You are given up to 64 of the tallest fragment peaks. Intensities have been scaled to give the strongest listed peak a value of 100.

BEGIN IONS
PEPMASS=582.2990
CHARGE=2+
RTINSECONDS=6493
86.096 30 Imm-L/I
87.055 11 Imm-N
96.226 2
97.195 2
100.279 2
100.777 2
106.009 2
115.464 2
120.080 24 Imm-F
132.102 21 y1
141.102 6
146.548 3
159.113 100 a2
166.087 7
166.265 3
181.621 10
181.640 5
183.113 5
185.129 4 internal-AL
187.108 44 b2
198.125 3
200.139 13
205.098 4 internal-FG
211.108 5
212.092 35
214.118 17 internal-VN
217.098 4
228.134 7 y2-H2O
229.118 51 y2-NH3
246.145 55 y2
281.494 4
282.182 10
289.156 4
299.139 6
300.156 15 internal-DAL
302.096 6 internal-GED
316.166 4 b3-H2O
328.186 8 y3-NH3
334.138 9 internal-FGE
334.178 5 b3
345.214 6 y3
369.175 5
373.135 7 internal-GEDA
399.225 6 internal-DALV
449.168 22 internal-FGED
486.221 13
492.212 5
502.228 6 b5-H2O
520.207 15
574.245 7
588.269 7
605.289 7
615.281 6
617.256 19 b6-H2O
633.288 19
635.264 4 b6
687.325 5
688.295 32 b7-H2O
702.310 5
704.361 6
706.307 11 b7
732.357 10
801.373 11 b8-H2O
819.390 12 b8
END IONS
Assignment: SVFGEDALVNL
Reliability: 99%
Modifications: none | Share of listed intensity explained: 69% | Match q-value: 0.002 | Taxon: Arabidopsis thaliana | Precursor neutral mass: 1162.583 Da | Termini: one end was not made by the enzyme

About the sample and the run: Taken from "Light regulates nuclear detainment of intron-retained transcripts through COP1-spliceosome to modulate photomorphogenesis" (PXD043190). In terms of species, the sample is from Arabidopsis thaliana. Experimental condition: genotype: DCS2 overexpression (YFP tag); treatment: immunoprecipitation bait DCS2 (YFP tag). The protease used was trypsin. Mass spectrometer Orbitrap Fusion, fragmentation HCD.